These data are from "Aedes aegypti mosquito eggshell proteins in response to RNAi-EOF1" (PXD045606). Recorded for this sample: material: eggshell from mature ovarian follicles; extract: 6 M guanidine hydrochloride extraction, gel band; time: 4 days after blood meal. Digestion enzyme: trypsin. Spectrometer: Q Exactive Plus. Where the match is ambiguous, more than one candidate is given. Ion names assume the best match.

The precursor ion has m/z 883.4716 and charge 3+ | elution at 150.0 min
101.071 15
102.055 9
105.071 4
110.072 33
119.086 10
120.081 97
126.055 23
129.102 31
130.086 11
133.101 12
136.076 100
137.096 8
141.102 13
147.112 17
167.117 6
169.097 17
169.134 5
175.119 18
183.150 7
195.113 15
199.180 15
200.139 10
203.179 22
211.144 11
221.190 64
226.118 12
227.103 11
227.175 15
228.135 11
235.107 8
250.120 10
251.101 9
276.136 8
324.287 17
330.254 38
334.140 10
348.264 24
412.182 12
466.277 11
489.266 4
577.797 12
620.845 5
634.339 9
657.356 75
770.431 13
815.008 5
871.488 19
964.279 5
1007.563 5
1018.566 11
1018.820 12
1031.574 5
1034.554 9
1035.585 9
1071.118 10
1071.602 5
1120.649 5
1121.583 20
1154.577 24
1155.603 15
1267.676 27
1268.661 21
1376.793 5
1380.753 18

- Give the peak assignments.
  y1 at 147.112, y4 at 489.266, y6 at 657.356, y7 at 770.431, y8 at 871.488, y9 at 1034.554, y10 at 1121.583, y11 at 1268.661, b2 at 227.175, b10 at 1154.577, b10²⁺ at 577.797, b11 at 1267.676, b11²⁺ at 634.339, b12 at 1380.753, y1-H2O at 129.102, y1-NH3 at 130.086, a2 at 199.180, internal PA-CO at 141.102, internal PA at 169.097, internal LP-CO at 183.150, internal NL-CO at 200.139, internal LP at 211.144, internal NL at 228.135, internal FS at 235.107, internal SY at 251.101, internal PADQ at 412.182, imm(Q) at 101.071, imm(E) at 102.055, imm(H) at 110.072, imm(F) at 120.081, imm(Y) at 136.076

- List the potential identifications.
  ILAFNLHTDELLFSYTLPADQVK [99%]

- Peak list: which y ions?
  y1, y4, y6, y7, y8, y9, y10 and y11.

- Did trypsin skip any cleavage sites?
  Missed sites: 0.